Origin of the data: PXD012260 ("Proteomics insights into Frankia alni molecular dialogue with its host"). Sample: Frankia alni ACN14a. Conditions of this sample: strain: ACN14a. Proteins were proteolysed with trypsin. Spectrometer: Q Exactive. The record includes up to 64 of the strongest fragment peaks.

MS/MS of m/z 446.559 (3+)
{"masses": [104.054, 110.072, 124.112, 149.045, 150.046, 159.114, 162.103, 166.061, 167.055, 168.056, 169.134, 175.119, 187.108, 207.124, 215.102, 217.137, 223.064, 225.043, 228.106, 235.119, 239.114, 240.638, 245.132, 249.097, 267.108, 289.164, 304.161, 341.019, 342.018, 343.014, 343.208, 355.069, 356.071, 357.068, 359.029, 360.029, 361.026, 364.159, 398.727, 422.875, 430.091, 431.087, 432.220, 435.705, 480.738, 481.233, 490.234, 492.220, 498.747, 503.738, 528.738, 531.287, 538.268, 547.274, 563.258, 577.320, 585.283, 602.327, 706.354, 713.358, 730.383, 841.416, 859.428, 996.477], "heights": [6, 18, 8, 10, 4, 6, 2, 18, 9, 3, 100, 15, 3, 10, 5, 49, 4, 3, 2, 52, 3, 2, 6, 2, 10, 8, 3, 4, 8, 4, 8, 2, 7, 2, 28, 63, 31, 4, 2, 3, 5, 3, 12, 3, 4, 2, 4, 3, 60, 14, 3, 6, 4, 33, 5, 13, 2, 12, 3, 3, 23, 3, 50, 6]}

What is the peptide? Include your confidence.
1. LMPHEQAVQER | 99%

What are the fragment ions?
175.119 = y1 | 304.161 = y2 | 432.220 = y3 | 531.287 = y4 | 602.327 = y5 | 730.383 = y6 | 859.428 = y7 | 996.477 = y8 | 498.747 = y8^2+ | 547.274 = y9^2+ | 245.132 = b2 | 713.358 = y6-NH3 | 841.416 = y7-H2O | 490.234 = y8-NH3^2+ | 538.268 = y9-H2O^2+ | 217.137 = a2 | 364.159 = int(PHE) | 492.220 = int(PHEQ) | 563.258 = int(PHEQA) | 104.054 = immonium M | 110.072 = immonium H

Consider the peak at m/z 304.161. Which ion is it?
That peak, m/z 304.161, is y2: the last 2 residues (ER), charge 1+.

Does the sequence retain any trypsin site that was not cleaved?
No missed cleavages.

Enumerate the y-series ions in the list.
y1, y2, y3, y4, y5, y6, y7, y8 and y9.

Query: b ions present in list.
b2.